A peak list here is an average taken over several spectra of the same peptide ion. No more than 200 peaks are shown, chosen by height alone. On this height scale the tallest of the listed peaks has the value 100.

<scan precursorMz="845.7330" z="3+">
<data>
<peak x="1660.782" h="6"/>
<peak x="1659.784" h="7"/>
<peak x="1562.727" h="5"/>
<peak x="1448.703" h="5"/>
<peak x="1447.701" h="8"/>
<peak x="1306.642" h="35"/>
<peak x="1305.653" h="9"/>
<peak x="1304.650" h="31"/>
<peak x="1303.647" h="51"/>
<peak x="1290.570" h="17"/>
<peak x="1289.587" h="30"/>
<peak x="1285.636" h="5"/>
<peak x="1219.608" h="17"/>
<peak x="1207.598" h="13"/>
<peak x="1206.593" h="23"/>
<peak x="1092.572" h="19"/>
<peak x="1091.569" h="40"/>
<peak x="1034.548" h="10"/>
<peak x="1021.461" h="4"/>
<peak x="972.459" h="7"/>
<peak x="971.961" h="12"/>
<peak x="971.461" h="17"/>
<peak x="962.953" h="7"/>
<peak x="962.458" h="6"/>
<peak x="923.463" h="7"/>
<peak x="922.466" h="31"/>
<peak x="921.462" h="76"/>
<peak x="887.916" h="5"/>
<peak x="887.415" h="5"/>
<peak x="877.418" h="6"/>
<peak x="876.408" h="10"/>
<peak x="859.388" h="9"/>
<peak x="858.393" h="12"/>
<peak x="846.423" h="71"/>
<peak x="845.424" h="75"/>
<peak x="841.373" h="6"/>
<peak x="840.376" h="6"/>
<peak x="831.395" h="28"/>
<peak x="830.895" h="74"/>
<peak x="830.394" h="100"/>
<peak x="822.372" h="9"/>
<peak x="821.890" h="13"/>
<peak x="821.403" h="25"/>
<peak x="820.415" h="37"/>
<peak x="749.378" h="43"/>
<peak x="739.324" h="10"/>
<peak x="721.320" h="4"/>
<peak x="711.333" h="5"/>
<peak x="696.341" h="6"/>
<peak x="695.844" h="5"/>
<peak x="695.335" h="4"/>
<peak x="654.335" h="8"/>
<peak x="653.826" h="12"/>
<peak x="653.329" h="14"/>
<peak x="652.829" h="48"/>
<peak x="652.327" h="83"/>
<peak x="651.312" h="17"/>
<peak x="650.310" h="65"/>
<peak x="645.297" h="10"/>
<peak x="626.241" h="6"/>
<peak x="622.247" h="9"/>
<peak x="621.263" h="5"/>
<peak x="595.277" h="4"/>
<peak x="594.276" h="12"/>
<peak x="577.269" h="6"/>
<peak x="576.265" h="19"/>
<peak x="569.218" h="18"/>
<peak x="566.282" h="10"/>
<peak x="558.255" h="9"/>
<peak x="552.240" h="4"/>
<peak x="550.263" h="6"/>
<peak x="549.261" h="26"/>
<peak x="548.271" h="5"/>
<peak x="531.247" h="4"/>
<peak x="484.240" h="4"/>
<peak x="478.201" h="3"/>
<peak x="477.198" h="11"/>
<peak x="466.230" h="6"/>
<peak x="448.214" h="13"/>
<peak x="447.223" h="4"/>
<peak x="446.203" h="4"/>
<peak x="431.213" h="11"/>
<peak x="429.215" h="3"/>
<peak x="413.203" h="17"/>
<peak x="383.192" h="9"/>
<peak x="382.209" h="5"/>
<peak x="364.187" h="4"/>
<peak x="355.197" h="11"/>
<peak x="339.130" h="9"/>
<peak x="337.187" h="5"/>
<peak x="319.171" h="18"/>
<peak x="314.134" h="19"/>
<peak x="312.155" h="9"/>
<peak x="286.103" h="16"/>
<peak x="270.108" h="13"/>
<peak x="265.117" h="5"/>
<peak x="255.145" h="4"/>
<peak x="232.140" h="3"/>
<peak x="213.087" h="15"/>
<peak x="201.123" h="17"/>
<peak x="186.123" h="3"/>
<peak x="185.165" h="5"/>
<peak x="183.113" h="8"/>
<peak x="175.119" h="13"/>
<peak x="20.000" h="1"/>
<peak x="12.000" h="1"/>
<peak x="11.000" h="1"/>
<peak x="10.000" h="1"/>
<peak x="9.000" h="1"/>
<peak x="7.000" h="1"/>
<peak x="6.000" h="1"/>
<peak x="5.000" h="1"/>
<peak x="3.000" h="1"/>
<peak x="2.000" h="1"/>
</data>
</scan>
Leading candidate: VTETYPANPN(+0.98)GSPN(+0.98)GITAVTTESGR
Posterior probability: 0.99
Modifications: deamidation on N10 and deamidation on N14
Formula: C106H167N29O43
Monoisotopic mass: 2534.1773 Da
Bonds covered: 21 of 24
Organism: Escherichia coli
Residues whose order the peaks leave open: V1-T2, E3-T4, P6-A7
Annotated peaks:
y17++: 830.394
y13++: 652.327
y9: 921.462
y17++ isotope: 830.895
y6: 650.310
y13: 1303.647
y13++ isotope: 652.829
y7: 749.378
y11: 1091.569
y8: 820.415
y13 isotope: 1304.650
y9 isotope: 922.466
y17++ 2nd isotope: 831.395
y5: 549.261
y12: 1206.593
b5-H2O: 576.265
y11 isotope: 1092.572
y3: 319.171
int PN(+0.98)GSPN(+0.98): 569.218
b4-H2O: 413.203
y6 isotope: 651.312
y20++: 971.461
b2: 201.123
int PN(+0.98): 213.087
y13++ 2nd isotope: 653.329
int PN(+0.98)G: 270.108
y4: 448.214
y1: 175.119
y12 isotope: 1207.598
b5: 594.276
y20++ isotope: 971.961
b8-H2O: 858.393
y13++ 3rd isotope: 653.826
b4: 431.213
y10: 1034.548
b8: 876.408
a5: 566.282
int PN(+0.98)GI: 383.192
y13 2nd isotope: 1305.653
b8-H2O isotope: 859.388
b3-H2O: 312.155
y15: 1447.701
b2-H2O: 183.113
y17: 1659.784
y9 2nd isotope: 923.463
y20++ 2nd isotope: 972.459
y20-H2O++ isotope: 962.953
b8 isotope: 877.418
b5-H2O isotope: 577.269
y5 isotope: 550.263
y14++ isotope: 696.341
y20-H2O++: 962.458
y17 isotope: 1660.782
y13-H2O: 1285.636
y15 isotope: 1448.703
y14++: 695.844
y18++: 887.415
y16: 1562.727
int TY: 265.117
y18++ isotope: 887.916
y5-H2O: 531.247
int PN(+0.98)GIT: 484.240
b5 isotope: 595.277
int YPAN: 446.203
int PANPN(+0.98)G: 552.240
y2: 232.140

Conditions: Origin (species): Escherichia coli. Peptide fragmentation: HCD.